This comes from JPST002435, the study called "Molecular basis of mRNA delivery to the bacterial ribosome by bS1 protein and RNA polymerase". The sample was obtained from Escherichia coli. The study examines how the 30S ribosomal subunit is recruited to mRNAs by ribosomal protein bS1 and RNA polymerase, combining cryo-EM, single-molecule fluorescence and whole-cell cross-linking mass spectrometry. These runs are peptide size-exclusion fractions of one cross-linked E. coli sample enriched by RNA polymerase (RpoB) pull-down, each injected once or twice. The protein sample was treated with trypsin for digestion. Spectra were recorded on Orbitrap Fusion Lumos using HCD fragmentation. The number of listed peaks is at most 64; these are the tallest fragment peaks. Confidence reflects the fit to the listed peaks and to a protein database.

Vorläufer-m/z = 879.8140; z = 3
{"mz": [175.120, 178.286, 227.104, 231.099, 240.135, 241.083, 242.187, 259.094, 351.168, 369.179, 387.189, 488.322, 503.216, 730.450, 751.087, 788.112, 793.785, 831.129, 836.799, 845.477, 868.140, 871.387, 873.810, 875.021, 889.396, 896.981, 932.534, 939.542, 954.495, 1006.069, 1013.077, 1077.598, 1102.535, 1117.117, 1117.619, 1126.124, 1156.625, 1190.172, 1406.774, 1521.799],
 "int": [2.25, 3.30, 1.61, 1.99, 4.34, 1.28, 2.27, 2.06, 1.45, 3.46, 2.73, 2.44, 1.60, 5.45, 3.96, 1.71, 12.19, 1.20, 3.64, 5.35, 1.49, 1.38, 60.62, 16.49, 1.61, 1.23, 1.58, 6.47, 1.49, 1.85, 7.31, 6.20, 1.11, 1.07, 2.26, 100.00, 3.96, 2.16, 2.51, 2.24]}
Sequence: no reliable match
Neutral mass: 2636.420 Da